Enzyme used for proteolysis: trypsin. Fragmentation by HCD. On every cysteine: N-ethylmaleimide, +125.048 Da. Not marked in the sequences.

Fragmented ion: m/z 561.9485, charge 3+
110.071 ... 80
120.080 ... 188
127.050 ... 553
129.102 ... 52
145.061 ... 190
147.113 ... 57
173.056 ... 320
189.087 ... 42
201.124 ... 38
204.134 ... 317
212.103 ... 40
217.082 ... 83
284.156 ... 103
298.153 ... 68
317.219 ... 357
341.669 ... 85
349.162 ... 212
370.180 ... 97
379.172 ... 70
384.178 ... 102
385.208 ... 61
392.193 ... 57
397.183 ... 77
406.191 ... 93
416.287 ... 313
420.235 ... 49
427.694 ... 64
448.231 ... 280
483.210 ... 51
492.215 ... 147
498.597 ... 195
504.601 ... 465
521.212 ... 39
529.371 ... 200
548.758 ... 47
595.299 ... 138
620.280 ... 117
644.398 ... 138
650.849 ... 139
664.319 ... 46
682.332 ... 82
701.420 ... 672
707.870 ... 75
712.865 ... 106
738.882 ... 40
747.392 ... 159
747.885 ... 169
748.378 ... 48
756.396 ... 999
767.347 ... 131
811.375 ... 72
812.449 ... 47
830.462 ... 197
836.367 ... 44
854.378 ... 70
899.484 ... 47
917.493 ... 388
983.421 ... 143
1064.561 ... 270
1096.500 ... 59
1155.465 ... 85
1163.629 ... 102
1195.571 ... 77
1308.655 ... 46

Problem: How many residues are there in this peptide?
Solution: Number of residues: 16.

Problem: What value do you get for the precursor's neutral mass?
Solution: It is 1682.824 Da, since (m/z − 1.00728) × 3 gives that value.

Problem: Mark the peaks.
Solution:
mz,ion
147.113,y1
204.134,y2
317.219,y3
416.287,y4
529.371,y5
644.398,y6
701.420,y7
830.462,y8
917.493,y9
1064.561,y10
1163.629,y11
650.849,y12++
707.870,y13++
756.396,y14++
504.601,y14+++
173.056,b2
521.212,b5
620.280,b6
767.347,b7
384.178,b7++
854.378,b8
427.694,b8++
983.421,b9
492.215,b9++
1155.465,b11
129.102,y1-H2O
812.449,y8-H2O
899.484,y9-H2O
747.392,y14-H2O++
747.885,y14-NH3++
836.367,b8-H2O
483.210,b9-H2O++
145.061,a2
189.087,internal SE-CO
212.103,internal PN
217.082,internal SE
349.162,internal PNH
385.208,internal GDIV
448.231,internal PNHV
595.299,internal PNHVF
682.332,internal PNHVFS
110.071,immonium H
120.080,immonium F

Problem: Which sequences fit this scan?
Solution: GDPNHVFSEGDIVLGK
ID confidence: firm